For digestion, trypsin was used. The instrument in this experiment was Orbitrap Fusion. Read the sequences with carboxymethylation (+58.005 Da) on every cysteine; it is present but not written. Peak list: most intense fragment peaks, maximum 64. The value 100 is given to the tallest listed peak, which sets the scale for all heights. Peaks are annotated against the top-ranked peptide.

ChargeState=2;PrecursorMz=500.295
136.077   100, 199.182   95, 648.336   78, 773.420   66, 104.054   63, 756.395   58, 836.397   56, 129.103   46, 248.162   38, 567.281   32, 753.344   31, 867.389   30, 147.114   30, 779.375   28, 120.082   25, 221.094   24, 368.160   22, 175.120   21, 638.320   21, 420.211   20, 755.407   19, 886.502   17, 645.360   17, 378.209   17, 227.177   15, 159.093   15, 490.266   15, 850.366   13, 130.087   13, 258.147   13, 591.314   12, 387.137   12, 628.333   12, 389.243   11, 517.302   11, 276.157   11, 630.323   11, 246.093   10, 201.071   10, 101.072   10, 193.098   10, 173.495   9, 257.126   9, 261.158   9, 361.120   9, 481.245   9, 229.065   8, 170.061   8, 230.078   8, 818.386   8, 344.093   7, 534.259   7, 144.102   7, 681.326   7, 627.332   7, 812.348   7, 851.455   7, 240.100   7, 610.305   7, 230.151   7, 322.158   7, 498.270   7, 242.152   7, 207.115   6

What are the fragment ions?
147.114,y1 +K
276.157,y2 +E
389.243,y3 +L
517.302,y4 +Q
645.360,y5 +Q
773.420,y6 +Q
886.502,y7 +I
227.177,b2 +LI
129.103,y1-18
130.087,y1-17
258.147,y2-18
628.333,y5-17
755.407,y6-18
756.395,y6-17
378.209,y6-18^2
199.182,a2
498.270,int(IQQQ)
101.072,immonium Q

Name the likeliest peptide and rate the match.
LIQQQLEK 99%
Probably mixed in: MNDAFGDTK (2+), giving b2 246.093, y2 248.162, b3 361.120, y4 420.211, y5 567.281, y6 638.320, y7 753.344, y8 867.389